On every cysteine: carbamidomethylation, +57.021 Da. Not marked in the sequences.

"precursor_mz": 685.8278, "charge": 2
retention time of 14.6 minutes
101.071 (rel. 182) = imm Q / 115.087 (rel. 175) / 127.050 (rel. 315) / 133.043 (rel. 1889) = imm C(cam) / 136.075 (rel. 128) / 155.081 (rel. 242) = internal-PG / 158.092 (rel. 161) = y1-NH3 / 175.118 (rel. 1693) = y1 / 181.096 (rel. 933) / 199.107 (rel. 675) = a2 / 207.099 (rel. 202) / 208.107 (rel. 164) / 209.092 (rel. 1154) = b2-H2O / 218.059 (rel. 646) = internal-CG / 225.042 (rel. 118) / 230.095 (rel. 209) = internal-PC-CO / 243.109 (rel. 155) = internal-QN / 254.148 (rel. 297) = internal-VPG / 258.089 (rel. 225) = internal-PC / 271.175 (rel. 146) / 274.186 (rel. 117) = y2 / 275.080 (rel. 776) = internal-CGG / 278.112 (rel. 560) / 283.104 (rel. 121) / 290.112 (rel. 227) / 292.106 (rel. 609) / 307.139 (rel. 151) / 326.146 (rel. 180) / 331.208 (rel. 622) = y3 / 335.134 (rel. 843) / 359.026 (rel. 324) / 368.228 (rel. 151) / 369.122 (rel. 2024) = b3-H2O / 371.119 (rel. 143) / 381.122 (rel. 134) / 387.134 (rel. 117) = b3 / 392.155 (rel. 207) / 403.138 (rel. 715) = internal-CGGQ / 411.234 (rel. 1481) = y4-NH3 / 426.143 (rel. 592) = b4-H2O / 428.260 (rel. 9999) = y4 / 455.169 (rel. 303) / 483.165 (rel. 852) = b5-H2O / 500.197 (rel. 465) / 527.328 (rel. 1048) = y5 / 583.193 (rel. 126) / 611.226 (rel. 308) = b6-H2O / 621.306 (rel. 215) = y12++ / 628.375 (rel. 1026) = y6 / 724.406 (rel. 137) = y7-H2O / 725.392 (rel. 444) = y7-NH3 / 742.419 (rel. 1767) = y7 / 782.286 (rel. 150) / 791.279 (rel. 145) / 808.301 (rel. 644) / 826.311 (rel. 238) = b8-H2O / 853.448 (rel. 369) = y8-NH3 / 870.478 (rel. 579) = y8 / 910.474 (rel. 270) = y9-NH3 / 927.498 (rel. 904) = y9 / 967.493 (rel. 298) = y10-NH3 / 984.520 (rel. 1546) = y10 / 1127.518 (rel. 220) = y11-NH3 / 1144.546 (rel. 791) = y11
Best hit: EPCGGQNTVPGVR
Posterior probability: 99%
Chemical formula: C55H91N19O20S
Error: +0.1 ppm
Protein match: Hyaluronan and proteoglycan link protein 1 (HAPLN1, P10915)
Location: 224-236
Species: Homo sapiens
Measured neutral mass: 1369.641 Da
Order not fixed by the main ion series: none

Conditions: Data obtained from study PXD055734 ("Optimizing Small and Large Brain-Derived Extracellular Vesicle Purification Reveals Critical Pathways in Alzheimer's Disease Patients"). Species: Homo sapiens. Sample details: material: brain-derived extracellular vesicles (prefrontal cortex, post-mortem); clinical group: Alzheimer's disease; extract: enriched-small extracellular vesicles; brain dissociation enzyme: collagenase. enzyme=trypsin. Spectra from Q Exactive, fragmentation method HCD.